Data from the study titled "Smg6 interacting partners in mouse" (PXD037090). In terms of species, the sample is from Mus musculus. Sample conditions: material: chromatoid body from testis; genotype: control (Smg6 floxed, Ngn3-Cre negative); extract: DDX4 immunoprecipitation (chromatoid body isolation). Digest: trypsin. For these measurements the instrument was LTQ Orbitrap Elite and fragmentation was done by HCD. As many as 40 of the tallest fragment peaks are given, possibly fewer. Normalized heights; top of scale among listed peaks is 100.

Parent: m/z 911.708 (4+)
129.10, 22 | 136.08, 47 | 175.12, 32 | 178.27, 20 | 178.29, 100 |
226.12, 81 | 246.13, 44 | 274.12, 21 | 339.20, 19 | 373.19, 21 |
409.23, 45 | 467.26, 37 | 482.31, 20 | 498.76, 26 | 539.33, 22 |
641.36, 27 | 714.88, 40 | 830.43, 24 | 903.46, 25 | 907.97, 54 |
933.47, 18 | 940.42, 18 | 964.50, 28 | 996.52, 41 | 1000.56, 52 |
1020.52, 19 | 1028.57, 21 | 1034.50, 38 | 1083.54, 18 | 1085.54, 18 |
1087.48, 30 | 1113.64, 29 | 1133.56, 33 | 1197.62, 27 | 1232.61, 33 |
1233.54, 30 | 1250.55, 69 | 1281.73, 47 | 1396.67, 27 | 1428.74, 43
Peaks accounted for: 175.12 (y1); 409.23 (y3); 1034.50 (y8); 1133.56 (y9); 1428.74 (y12); 714.88 (y12^2); 907.97 (y16^2); 964.50 (y17^2); 1197.62 (y21^2); 940.42 (b8); 1087.48 (b9); 1250.55 (b10); 1233.54 (b10-NH3); 339.20 (internal PQL); 467.26 (internal PQLQ); 136.08 (Imm-Y)
Leading candidate: QEHPGLDYFYPQLQLGVTEPVVVTQVC(cam)HPHR (prob. 90%)
PTMs: carbamidomethylation on C27
Monoisotopic mass: 3642.8042 Da
Share of listed intensity explained: 43%
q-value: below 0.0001
Protein: Tudor domain-containing protein 6 (Tdrd6, P61407)
Protein positions: 233-263
Taxon: Mus musculus
Order taken from the database: Q1-Y8, P11-Q14, G16-E19, P20-V22, T24-H28, P29-H30
Probably co-isolated: SHKLFENALSVNNPALFNSLGPPLR, charge 3, m/z 912.49; its peaks: 539.33 (y5); 1000.56 (y9); 1113.64 (y10); 1281.73 (y12)